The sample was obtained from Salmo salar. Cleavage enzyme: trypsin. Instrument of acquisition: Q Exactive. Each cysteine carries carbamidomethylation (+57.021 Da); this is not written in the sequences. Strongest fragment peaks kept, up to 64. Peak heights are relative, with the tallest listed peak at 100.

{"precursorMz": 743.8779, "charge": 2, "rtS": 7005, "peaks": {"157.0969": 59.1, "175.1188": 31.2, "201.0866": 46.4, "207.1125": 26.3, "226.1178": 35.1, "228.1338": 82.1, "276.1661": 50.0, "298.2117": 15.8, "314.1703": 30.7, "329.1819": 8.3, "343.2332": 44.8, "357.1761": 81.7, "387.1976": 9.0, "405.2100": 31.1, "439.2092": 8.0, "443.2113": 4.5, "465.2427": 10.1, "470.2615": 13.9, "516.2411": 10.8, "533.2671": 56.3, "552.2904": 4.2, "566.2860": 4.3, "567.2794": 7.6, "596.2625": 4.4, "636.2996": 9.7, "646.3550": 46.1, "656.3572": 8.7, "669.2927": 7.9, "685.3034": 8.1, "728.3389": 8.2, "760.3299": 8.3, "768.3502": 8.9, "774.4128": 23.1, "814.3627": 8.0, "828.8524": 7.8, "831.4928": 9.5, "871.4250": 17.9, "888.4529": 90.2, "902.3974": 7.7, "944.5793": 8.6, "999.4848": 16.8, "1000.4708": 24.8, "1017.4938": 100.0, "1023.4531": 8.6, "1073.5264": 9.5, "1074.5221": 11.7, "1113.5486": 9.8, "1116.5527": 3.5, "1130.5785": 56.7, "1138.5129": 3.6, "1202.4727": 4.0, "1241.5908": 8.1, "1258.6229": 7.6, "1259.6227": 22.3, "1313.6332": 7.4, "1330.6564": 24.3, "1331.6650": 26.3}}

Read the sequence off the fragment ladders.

Precursor m/z 743.8779, charge 2+, neutral mass 1485.741 Da.

y series, read from the C-terminus, starting from water plus a proton (19.018):
y1 175.1188: +156.1010 = R
y2 276.1661: +101.0473 = T
y3 405.2100: +129.0439 = E
y4 533.2671: +128.0571 = Q
y5 646.3550: +113.0879 = L/I
y6 774.4128: +128.0578 = Q
y7 888.4529: +114.0401 = N
y8 1017.4938: +129.0409 = E
y9 1130.5785: +113.0847 = L/I
y10 1259.6227: +129.0442 = E
y11 1330.6564: +71.0337 = A
Step from the final y ion to the whole peptide (MH+): 156.09 = possibly R, or G + V (order not shown)

Starting from a proton (1.007), the b series reads from the N-terminus:
b? 157.0969: +156.0896 = possibly R, or G + V (order not shown)
b? 228.1338: +71.0369 = A
b? 357.1761: +129.0423 = E
b? 470.2615: +113.0854 = L/I

Result: [gap 156.0896]AELENQLQETR, incomplete where a mass is shown. I and L are not distinguished.

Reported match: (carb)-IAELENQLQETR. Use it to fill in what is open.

156.0896 = (carb)-I (calculated 156.090)
Its calculated mass is 1485.742 Da, and the precursor gives 1485.741.

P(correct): 90%
Annotated peaks: 175.1188 y1 | 276.1661 y2 | 405.2100 y3 | 533.2671 y4 | 646.3550 y5 | 774.4128 y6 | 888.4529 y7 | 1017.4938 y8 | 1130.5785 y9 | 1259.6227 y10 | 1330.6564 y11 | 157.0969 b1 | 228.1338 b2 | 357.1761 b3 | 470.2615 b4 | 387.1976 y3-H2O | 516.2411 y4-NH3 | 871.4250 y7-NH3 | 999.4848 y8-H2O | 1000.4708 y8-NH3 | 1113.5486 y9-NH3 | 1313.6332 y11-NH3 | 329.1819 a3 | 201.0866 internal-AE | 314.1703 internal-AEL | 443.2113 internal-AELE | 1331.6650 y11 M+1